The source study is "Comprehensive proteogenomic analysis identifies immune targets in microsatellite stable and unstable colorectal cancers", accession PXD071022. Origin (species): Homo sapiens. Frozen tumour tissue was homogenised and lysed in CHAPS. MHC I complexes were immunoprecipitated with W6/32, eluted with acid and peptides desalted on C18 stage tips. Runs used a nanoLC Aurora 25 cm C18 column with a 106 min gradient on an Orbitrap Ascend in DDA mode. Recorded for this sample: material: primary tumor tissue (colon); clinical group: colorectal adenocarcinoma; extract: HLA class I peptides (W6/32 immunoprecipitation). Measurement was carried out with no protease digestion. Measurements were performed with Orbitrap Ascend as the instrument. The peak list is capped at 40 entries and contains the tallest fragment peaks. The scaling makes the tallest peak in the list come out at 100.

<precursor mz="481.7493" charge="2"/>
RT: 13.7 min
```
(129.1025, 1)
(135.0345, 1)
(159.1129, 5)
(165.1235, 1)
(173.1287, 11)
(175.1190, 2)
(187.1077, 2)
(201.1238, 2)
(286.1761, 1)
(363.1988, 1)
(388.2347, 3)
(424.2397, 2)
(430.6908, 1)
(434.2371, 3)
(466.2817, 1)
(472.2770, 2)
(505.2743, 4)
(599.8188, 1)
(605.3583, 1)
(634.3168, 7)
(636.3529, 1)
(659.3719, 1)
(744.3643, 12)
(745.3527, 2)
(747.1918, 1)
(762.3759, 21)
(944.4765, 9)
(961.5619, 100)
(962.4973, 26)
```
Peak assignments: 175.12: y1 +R | 363.20: y3 +TS | 434.24: y4 +A | 505.27: y5 +A | 634.32: y6 +E | 762.38: y7 +Q | 201.12: b2 +TV | 744.36: y7-H2O | 745.35: y7-NH3 | 173.13: a2 | 962.50: precursor
First choice: TVQEAATSR
Chance of being right: 0.98
Alternative assignments: -
Modifications: none
Precursor error: +1.2 ppm
Intensity explained: 40%
Bond coverage: 6 of 8
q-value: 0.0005
Protein: Major facilitator superfamily domain-containing protein 9 (MFSD9, Q8NBP5)
Organism: Homo sapiens